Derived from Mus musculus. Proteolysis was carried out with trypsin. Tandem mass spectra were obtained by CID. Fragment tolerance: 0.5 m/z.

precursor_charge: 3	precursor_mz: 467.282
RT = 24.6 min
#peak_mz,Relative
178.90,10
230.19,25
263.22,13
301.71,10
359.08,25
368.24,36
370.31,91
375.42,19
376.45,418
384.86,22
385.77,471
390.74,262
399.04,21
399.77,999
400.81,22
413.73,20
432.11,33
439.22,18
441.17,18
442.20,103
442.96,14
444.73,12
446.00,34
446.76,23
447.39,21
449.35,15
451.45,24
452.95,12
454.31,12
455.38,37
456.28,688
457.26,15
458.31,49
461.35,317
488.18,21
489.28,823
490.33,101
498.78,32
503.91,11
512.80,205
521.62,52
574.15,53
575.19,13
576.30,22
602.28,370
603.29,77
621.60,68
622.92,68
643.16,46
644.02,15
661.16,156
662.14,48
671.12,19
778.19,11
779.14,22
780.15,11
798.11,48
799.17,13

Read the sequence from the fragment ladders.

For precursor m/z 467.282 and charge 3+: neutral mass 1398.824 Da.

The y series goes from the C-terminus, and its starting value is water plus a proton (19.018):
y1 376.45: +357.43 = K(+229.16)
y2 489.28: +112.83 = L/I
y3 602.28: +113.00 = L/I
From the end of the y ladder to the whole peptide (MH+): 797.55 = a gap (residues unknown)

The b ions, taken from the N-terminus, build up from a proton (1.007):
b2 446.00: +444.99 = maybe D + T, or E + S, after taking off the terminal +229.16; order not shown
b3 574.15: +128.15 = Q
b4 661.16: +87.01 = S
b5 798.11: +136.95 = H
Last b ion to whole peptide (MH+, less water): 583.71 = a gap (residues unknown)

Together the steps give [gap 444.99]QSHLLK[+229.1629], with each open stretch written as its mass. Mass does not tell L from I, so L stands for either.

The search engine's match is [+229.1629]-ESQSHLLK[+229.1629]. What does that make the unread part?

444.99: [+229.1629]-ES, 445.238 by calculation
Whole peptide: calculated 1398.824 Da, measured 1398.824.

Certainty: 99%
Labelled peaks:
b5²⁺	399.77
y2	489.28
b6²⁺	456.28
y1	376.45
y3	602.28
parent-H2O³⁺	461.35
b5-H2O²⁺	390.74
b7²⁺	512.80
b4	661.16
y2 isotope	490.33
y4²⁺	370.31
y3 isotope	603.29
b3	574.15
b5	798.11
b4 isotope	662.14
b4-H2O	643.16
b2	446.00
b4-H2O isotope	644.02
b5 isotope	799.17
b3 isotope	575.19